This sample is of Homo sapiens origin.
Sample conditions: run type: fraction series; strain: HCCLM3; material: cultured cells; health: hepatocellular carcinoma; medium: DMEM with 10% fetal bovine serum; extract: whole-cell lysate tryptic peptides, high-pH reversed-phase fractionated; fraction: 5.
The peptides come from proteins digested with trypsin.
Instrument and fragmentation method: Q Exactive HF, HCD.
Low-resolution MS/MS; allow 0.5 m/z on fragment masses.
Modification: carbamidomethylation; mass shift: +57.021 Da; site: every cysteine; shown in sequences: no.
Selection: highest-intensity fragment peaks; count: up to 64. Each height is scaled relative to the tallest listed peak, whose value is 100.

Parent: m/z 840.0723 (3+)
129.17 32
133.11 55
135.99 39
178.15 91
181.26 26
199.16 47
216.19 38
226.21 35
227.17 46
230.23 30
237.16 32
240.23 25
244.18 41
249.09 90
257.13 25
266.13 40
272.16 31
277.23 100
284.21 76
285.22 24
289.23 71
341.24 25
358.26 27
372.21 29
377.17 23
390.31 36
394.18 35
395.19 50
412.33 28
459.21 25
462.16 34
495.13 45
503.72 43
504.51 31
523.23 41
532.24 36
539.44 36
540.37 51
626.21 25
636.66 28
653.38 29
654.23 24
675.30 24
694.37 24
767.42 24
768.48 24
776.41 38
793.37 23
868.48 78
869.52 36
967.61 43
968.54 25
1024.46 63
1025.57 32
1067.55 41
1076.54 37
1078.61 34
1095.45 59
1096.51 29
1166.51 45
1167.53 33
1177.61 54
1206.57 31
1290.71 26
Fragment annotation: {"868.48": "y7", "284.21": "y2", "289.23": "b2", "1024.46": "b8", "1095.45": "b9", "133.11": "a1", "540.37": "y4", "967.61": "y8", "776.41": "b13^2", "129.17": "y1-H2O", "1025.57": "b8 M+1", "1096.51": "b9 M+1", "653.38": "y5", "412.33": "y3", "968.54": "y8 M+1", "767.42": "b13-H2O^2 or a6"}
Top hit: CQNEQLQTAVTQQVSQIQQHK and a sodium ion in place of a proton (+21.982 Da), position not fixed by the fragments (40%)